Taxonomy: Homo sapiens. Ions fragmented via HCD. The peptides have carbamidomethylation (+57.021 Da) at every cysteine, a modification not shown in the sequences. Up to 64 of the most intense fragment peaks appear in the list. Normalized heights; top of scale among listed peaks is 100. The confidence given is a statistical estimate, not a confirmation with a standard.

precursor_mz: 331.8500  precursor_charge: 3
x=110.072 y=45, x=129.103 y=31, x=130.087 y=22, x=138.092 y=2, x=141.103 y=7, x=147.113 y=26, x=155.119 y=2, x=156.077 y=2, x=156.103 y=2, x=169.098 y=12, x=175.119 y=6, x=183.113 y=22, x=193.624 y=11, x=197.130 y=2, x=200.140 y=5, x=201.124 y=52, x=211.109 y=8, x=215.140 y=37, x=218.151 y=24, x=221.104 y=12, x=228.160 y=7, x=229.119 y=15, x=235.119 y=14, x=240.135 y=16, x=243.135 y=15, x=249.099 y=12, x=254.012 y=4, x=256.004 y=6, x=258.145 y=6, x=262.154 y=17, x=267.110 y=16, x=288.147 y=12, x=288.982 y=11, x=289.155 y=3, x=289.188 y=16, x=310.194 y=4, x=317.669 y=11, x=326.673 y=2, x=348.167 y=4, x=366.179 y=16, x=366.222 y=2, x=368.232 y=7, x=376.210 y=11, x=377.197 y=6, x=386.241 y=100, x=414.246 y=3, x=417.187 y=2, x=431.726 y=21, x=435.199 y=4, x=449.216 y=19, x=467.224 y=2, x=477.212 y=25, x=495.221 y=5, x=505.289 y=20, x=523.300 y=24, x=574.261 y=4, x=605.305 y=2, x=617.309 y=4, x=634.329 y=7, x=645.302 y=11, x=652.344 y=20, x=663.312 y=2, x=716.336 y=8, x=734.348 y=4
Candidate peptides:
1. LEVEHPAAK [0.90]
Chemical formula: C44H72N12O14; Protein: T-complex protein 1 subunit alpha (TCP1, P17987); Location: 65-73; Precursor neutral mass: 992.528 Da
Peaks accounted for: y1 147.113; y2 218.151; y3 289.188; y4 386.241; y4++ 193.624; y5 523.300; y5++ 262.154; y6 652.344; y6++ 326.673; y7++ 376.210; b2 243.135; y1-H2O 129.103; y1-NH3 130.087; y2-H2O 200.140; y2-NH3 201.124; y4-H2O 368.232; y6-H2O 634.329; y6-H2O++ 317.669; y8-H2O++ 431.726; a2 215.140; internal PA-CO 141.103; internal PA 169.098; internal EV-H2O 211.109; internal EV 229.119; internal HP 235.119; internal PAA 240.135; internal EH-H2O 249.099; internal EH 267.110; internal VEH-H2O 348.167; internal VEH 366.179; internal HPAA 377.197; internal EHPA 435.199; internal EVEH 495.221; imm. H 110.072